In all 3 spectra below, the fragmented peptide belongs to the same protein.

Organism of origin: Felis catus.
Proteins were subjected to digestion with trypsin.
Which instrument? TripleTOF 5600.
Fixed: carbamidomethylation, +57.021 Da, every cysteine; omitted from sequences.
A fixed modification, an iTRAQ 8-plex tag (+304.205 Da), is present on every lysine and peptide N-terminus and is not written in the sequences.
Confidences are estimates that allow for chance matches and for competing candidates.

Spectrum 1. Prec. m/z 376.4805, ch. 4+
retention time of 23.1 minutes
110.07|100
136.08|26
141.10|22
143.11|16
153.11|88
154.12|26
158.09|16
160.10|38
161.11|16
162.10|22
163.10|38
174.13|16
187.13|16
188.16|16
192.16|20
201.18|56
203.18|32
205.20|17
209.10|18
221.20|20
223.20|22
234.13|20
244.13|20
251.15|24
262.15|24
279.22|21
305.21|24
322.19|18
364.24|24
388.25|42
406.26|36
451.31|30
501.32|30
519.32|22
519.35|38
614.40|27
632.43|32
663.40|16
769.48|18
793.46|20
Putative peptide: TLLHAPDK (0.99)
Annotation: {"Imm-H": 110.07, "intact tag": 305.21, "LHA internal": 322.19, "LLH internal": 364.24, "b(1)+": 406.26, "y(1)+": 451.31, "b(2)+": 519.35, "b(3)+": 632.43, "y(3)+": 663.40, "b(4)+": 769.48}

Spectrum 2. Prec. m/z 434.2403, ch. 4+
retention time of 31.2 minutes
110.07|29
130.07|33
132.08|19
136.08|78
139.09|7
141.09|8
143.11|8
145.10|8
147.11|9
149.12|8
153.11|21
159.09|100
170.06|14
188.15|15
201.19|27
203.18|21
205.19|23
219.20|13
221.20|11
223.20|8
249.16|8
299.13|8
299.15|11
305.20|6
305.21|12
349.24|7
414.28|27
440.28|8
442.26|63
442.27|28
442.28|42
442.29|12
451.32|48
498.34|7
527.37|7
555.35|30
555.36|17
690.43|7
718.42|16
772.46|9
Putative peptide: HLYYTDWK (0.95)
Annotation: {"Imm-H": 110.07, "Imm-Y": 136.08, "Imm-W": 159.09, "intact tag": 305.21, "a(1)+": 414.28, "b(1)+": 442.27, "y(1)+": 451.32, "a(2)+": 527.37, "b(2)+": 555.35, "a(3)+": 690.43, "b(3)+": 718.42}

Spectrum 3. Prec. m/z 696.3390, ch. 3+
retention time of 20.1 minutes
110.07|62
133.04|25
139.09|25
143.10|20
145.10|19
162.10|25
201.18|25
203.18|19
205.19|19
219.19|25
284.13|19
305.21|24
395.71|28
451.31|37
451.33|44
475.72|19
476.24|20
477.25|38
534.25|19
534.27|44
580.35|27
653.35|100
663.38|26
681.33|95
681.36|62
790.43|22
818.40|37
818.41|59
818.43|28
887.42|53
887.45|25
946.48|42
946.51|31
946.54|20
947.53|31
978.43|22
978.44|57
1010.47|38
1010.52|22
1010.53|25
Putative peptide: GDGFHCVPGEM(ox)EK (0.98)
Annotation: {"Imm-H": 110.07, "Imm-C(cam)": 133.04, "PGE internal": 284.13, "b(2)+": 477.25, "y(2)+": 580.35, "b(4)+": 681.36, "b(5)+": 818.41, "b(6)+": 978.44, "y(6)+": 1010.52}

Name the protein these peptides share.
Nidogen 1 (NID1, A0ABI7YTU5).

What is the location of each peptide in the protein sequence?
GDGFHCVPGEMEK (834-846), TLLHAPDK (968-975), HLYYTDWK (1159-1166).

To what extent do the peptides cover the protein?
That is 29 of 1267 residues, so 2%.